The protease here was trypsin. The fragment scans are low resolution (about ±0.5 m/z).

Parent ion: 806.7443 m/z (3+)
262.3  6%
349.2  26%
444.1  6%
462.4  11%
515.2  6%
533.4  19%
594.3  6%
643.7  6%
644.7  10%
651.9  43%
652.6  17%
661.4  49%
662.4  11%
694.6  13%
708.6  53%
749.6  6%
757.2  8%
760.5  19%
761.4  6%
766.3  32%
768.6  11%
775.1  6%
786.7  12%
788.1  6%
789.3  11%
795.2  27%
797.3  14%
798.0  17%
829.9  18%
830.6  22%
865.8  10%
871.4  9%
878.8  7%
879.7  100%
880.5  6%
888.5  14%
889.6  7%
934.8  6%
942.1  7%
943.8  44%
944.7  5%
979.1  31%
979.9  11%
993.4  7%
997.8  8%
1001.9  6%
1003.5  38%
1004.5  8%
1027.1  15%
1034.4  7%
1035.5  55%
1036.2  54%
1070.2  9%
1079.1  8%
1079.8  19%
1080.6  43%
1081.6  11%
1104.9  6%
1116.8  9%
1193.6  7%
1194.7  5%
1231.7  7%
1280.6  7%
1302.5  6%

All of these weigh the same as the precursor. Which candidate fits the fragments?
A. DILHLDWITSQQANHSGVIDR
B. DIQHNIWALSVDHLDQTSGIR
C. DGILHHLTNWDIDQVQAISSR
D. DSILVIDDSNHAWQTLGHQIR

The answer is C, DGILHHLTNWDIDQVQAISSR. The counts of b and y ions that match are 3 for A, 5 for B, 25 for C and 5 for D.

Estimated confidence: near certain
Matched peaks:
262.3,y2
349.2,y3
462.4,y4
533.4,y5
594.3,b10++
651.9,b11++
661.4,y6
662.4,y6 isotope
708.6,b12++
760.5,y7
761.4,y7 isotope
766.3,y13++ or b13++
768.6,y20+++ or b7-H2O
829.9,b14++
879.7,b15++
888.5,y8
889.6,y8 isotope
942.1,y16++
943.8,b16++
979.1,b17++
1003.5,y9
1004.5,y9 isotope
1035.5,b18++
1070.2,b19-H2O++
1079.1,b19++
1116.8,y10
1231.7,y11
1302.5,b11